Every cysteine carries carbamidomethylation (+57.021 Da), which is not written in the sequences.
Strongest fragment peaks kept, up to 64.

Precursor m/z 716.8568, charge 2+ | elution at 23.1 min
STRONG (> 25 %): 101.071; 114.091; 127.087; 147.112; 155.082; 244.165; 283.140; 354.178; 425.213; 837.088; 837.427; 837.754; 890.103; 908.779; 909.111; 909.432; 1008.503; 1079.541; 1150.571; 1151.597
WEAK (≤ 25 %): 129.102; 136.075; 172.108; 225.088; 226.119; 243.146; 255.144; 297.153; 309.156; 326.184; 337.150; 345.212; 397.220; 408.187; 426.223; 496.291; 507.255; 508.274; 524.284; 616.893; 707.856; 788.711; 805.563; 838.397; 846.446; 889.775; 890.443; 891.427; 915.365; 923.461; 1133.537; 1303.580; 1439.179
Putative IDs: {"GPQAAVASQN(deam)YTPK": "65%", "GPQAAVASQ(deam)NYTPK": "35%"}
Organism: Homo sapiens | Measured neutral mass: 1431.699 Da
Matched peaks (top candidate):
y1 147.112
y2 244.165
y3 345.212
y4 508.274
y7 838.397
y8 909.432
y9 1008.503
y10 1079.541
y11 1150.571
b2 155.082
b3 283.140
b4 354.178
b5 425.213
b6 524.284
y1-H2O 129.102
y8-H2O 891.427
y11-NH3 1133.537
b4-NH3 337.150
b5-NH3 408.187
b6-NH3 507.255
a2 127.087
a3 255.144
a4 326.184
a5 397.220
a6 496.291
p-H2O++ 707.856
internal PQ 226.119
internal PQA 297.153
Q immonium 101.071
Y immonium 136.075

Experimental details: The sample was prepared from Homo sapiens. Peptides were generated by digestion with trypsin. Precursors were fragmented using HCD.